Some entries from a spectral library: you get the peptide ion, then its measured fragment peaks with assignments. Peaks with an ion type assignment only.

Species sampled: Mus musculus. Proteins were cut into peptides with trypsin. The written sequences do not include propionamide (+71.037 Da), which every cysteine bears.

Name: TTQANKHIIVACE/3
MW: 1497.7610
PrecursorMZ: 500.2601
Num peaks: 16
110.071 10 imm(H)
130.049 53 y1-H2O
148.060 100 y1
175.107 19 a2
185.092 14 b2-H2O
203.102 33 b2
313.148 8 b3-H2O
322.105 16 y2
391.198 19 b7++
447.742 45 b8++
504.287 36 b9++
553.818 13 b10++
589.338 10 b11++
763.381 22 b7-H2O
781.387 6 b7
894.478 10 b8
Probability correct: 0.99

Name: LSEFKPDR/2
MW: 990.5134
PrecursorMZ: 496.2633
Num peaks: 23
70.066 7 imm(P)
84.081 7 imm(K-NH3)
86.097 85 imm(L/I)
102.055 18 imm(E)
120.081 9 imm(F)
173.128 27 a2
175.119 52 y1
183.113 18 b2-H2O
189.087 7 int(SE-CO)
199.070 5 int(SE-H2O)
201.123 26 b2
217.081 14 int(SE)
276.172 19 int(FK)
312.156 21 b3-H2O
330.165 11 b3
331.683 19 y5++
387.198 100 y3
396.204 8 y6++
439.721 58 y7++
515.290 27 y4
662.358 49 y5
791.402 19 y6
878.431 17 y7
Probability correct: 0.99